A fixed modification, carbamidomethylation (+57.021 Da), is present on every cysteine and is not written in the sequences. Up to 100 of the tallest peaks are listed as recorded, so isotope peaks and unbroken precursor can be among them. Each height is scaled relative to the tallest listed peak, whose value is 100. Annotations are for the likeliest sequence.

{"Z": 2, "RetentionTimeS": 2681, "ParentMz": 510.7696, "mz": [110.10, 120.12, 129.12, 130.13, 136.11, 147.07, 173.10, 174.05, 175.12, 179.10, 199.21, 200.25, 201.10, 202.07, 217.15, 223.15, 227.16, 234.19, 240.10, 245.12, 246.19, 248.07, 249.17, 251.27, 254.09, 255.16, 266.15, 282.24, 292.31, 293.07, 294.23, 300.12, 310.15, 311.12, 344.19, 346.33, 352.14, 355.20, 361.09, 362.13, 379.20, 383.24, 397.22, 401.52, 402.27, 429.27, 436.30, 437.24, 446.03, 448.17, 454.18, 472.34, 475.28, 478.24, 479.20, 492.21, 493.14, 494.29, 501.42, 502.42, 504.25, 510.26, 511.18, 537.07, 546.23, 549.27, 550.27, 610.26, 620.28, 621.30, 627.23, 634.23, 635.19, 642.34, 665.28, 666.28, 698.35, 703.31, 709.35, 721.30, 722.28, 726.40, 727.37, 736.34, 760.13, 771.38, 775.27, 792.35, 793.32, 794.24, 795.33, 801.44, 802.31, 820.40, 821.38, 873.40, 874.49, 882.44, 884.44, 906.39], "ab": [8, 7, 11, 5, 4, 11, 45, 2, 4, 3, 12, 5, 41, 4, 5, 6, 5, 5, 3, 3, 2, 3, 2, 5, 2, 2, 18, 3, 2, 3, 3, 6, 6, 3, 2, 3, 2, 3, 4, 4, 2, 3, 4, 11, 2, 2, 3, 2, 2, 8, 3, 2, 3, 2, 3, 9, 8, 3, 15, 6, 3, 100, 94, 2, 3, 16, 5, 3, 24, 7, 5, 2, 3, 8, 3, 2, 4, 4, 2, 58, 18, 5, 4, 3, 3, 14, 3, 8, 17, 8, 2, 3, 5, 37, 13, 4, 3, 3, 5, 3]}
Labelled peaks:
175.12	y1+ +R
448.17	y4+ +SGE
549.27	y5+ +T
620.28	y6+ +A
721.30	y7+ +T
820.40	y8+ +V
201.10	b2+ +SL
300.12	b3+ +V
472.34	b5+ +TA
344.19	y3-NH3+
266.15	y5-H2O++
703.31	y7-H2O+
282.24	b3-H2O+
383.24	b4-H2O+
454.18	b5-H2O+
642.34	b7-H2O+
173.10	a2+
550.27	y5+ M+1
621.30	y6+ M+1
722.28	y7+ M+1
821.38	y8+ M+1
Top candidate: SLVTATSGER [very high]
Mods: none
Elemental formula: C41H73N13O17
Error: -0.1 ppm
Neutral mass: 1019.525 Da

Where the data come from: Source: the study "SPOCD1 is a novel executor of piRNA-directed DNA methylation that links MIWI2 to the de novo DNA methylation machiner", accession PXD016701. The sample was taken from Mus musculus. The sample: material: foetal testis; time: embryonic day 16.5; genotype: wild type; treatment: benzonase; extract: anti-HA immunoprecipitation. Proteolysis: trypsin. Mass spectrometer: Orbitrap Fusion Lumos. Fragmentation method: HCD. Fragment masses are of low resolution, good to about 0.5 m/z.